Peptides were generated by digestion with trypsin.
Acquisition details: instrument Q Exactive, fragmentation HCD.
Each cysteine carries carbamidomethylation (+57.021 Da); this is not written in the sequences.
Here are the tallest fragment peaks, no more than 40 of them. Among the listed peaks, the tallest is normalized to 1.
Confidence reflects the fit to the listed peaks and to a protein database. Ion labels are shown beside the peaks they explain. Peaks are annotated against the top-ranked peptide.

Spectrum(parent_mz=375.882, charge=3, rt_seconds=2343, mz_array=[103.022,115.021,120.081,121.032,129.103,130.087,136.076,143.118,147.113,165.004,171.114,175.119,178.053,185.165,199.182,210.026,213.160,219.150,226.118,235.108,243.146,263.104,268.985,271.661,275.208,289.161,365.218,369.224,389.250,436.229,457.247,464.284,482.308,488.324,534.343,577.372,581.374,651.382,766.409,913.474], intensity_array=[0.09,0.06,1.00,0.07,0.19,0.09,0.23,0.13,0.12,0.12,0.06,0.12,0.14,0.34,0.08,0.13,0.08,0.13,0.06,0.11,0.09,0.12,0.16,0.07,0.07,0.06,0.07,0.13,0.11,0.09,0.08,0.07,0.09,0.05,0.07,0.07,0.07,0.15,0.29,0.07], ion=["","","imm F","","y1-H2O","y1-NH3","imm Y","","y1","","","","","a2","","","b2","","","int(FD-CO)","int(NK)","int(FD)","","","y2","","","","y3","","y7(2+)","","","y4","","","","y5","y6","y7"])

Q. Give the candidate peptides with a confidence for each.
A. LVFDYVNKK
Conf.: 0.99
Alternatives: none